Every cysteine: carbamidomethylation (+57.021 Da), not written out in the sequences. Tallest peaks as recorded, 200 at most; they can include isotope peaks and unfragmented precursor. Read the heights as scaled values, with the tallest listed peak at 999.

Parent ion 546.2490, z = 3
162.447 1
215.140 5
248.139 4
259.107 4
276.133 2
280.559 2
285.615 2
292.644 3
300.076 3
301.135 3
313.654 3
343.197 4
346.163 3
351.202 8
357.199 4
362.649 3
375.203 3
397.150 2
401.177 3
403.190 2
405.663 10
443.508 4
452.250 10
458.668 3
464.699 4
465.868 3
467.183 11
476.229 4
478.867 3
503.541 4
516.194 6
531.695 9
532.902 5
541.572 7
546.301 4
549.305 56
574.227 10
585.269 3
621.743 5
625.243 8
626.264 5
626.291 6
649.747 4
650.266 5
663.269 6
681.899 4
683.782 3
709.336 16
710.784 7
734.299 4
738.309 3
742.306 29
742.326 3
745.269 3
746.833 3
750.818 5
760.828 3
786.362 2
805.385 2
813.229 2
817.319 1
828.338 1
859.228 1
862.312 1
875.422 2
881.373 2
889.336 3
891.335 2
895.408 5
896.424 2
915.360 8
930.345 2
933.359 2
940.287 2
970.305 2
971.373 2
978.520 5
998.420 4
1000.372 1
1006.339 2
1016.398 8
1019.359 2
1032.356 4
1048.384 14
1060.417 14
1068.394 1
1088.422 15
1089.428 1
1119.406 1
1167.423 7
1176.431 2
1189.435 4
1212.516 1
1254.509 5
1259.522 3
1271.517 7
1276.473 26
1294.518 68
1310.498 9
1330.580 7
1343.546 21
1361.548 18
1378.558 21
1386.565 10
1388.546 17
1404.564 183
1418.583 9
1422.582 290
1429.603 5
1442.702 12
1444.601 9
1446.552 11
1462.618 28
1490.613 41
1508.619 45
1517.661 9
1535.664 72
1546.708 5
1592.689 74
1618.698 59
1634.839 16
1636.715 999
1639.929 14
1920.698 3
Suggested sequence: TIQFVDWCPTGFK plus a potassium ion in place of a proton (+37.956 Da), site not determined
Estimated probability: 90%
Other candidates: n/a
Precursor neutral mass: 1635.725 Da
Matched peaks: {"215.140": "b2", "343.197": "b3", "346.163": "y6-H2O^2+", "351.202": "y3", "375.203": "int(QFV)", "452.250": "y4", "516.194": "y8-NH3^2+", "549.305": "y5", "574.227": "y9^2+", "709.336": "y6", "742.306": "b6", "895.408": "y7", "1048.384": "y8", "1088.422": "b8", "1089.428": "b8 isotope", "1294.518": "y10", "1343.546": "b11", "1404.564": "y11-H2O", "1422.582": "y11", "1462.618": "a12", "1490.613": "b12", "1517.661": "y12-H2O", "1535.664": "y12", "1636.715": "precursor"}

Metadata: Organism: Homo sapiens. The study asks how hypoxia promotes glycolysis beyond HIF-1-driven transcription of glycolytic enzymes. Rate-limiting glycolytic enzymes were immunoprecipitated from Caco-2 intestinal epithelial cells kept in normoxia or hypoxia (1% O2), and their interactomes were analysed by mass spectrometry. Experimental condition: strain: Caco-2; material: cells. Protein cleavage by trypsin. What were the spectra measured on? Q Exactive. Multiply charged fragments may be listed at their singly charged m/z, since the data were charge-deconvoluted.